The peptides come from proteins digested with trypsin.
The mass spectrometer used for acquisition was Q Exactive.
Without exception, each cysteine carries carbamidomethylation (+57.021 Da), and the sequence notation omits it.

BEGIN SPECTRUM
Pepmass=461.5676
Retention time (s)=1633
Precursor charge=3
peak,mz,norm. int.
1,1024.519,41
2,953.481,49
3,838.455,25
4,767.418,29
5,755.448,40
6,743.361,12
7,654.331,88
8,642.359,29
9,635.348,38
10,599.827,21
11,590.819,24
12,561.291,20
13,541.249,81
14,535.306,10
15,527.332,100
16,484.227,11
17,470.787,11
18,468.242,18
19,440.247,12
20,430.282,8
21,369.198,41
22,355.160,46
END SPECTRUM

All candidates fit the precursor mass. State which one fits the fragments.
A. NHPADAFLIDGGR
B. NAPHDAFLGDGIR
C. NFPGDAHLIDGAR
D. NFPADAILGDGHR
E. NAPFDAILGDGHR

Which one? D, NFPADAILGDGHR. b and y ion matches: 0 for A, 0 for B, 2 for C, 9 for D and 7 for E.

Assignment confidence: 99%
Fragment matches: 355.160 internal PADA; 369.198 y3; 468.242 y9-18(2+); 484.227 y4; 541.249 y5; 561.291 y11(2+); 654.331 y6; 767.418 y7; 838.455 y8; 953.481 y9; 1024.519 y10
Likely co-fragmented peptide: LAEEGKLDPVVGR, 3+, precursor 461.59. Ions: 430.282 y4; 527.332 y5; 642.359 y6; 755.448 y7